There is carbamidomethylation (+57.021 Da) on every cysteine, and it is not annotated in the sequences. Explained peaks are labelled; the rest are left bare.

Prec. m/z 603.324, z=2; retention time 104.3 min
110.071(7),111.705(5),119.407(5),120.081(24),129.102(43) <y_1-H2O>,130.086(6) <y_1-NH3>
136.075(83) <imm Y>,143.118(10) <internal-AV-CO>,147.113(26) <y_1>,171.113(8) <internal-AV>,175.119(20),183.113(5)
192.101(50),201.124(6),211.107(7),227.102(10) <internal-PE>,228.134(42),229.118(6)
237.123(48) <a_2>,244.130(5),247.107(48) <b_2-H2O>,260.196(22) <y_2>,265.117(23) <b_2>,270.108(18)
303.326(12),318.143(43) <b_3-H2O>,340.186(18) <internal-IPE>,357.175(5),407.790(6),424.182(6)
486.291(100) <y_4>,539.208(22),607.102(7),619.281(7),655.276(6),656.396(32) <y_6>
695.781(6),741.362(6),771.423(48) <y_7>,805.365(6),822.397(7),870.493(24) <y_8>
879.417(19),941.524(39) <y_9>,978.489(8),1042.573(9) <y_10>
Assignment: YTAVDGIPELK
Certainty: near certain, 99%
Monoisotopic mass: 1204.6340 Da
Explained intensity: 66%
Cleavages seen: 8 of 10
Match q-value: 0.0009
Precursor neutral mass: 1204.633 Da

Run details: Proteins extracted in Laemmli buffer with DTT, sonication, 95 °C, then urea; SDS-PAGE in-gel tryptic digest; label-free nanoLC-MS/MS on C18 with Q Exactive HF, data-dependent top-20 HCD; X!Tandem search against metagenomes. Conditions of this sample: organism: microbial mat metagenome (Epsilon- and Gammaproteobacteria); material: filamentous microbial biofilm; setting: shallow-water marine gas vent, about 3 m depth; extract: total protein, Laemmli buffer and urea, in-gel trypsin digest; method: label-free nanoLC-MS/MS, C18, Q Exactive HF, data-dependent acquisition. The proteins underwent trypsin digestion.